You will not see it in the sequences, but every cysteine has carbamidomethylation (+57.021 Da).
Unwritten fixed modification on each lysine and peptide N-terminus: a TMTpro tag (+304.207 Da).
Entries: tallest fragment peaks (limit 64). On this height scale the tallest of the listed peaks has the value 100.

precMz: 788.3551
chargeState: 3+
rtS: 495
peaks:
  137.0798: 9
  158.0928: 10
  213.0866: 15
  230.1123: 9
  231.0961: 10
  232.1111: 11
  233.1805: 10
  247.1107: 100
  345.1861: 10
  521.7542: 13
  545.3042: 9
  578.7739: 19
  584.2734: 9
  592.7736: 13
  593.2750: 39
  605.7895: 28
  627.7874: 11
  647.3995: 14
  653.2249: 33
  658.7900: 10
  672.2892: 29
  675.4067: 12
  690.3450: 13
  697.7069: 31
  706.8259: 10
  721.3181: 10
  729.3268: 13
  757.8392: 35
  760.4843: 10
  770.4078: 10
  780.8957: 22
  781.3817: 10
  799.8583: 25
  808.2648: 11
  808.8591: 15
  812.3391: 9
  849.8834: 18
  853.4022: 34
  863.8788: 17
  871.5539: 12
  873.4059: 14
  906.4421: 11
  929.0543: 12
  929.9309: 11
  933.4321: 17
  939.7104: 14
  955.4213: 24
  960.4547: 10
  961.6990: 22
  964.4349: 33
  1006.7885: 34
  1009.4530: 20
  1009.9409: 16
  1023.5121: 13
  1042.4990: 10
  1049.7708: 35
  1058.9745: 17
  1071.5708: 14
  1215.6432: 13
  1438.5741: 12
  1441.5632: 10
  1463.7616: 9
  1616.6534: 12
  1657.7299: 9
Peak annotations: 247.1107 -> y2, 592.7736 -> b7 2+, 690.3450 -> b3, 729.3268 -> b9 2+, 757.8392 -> b10 2+, 799.8583 -> b11-NH3 2+, 863.8788 -> b12-H2O 2+, 933.4321 -> b5, 1009.4530 -> b14 2+, 1058.9745 -> b15 2+
Potential peptides:
1. CQPNEHNCLGTELCVPM	more likely than not, 75%
2. anything else	less likely, 25%

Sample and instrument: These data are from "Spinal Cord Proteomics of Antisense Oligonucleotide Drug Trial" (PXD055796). organism=Homo sapiens. Recorded for this sample: run type: fraction series; material: spinal cord tissue; extract: high-pH reversed-phase peptide fraction; fraction: 56. The protease here was trypsin. The spectra come from Orbitrap Astral, and fragmentation was by HCD.